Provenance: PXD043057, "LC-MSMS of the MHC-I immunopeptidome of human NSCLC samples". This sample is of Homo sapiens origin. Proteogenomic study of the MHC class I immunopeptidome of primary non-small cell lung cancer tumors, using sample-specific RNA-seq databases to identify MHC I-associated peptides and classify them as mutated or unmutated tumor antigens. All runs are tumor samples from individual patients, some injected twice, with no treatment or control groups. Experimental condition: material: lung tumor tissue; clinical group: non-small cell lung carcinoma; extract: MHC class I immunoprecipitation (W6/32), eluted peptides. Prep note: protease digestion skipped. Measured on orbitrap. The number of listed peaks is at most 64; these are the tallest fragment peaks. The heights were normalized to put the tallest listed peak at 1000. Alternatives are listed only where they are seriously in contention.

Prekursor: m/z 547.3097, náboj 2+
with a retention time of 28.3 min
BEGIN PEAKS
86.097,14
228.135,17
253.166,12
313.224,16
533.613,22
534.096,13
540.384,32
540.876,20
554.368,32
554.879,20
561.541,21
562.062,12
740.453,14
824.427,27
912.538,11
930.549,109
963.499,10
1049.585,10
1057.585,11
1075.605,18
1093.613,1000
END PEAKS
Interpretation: LRSQVRATY
ID confidence: 0.90
Chemical formula: C47H80N16O14
Calculated mass: 1092.6040 Da
Intensity explained: 76%
Bond coverage: 3 of 8
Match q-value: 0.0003
Taxon: Homo sapiens
Fragment matches:
824.427 y7
740.453 b6
912.538 b8
963.499 y8-17
253.166 b2-17
1093.613 parent
86.097 L/I immonium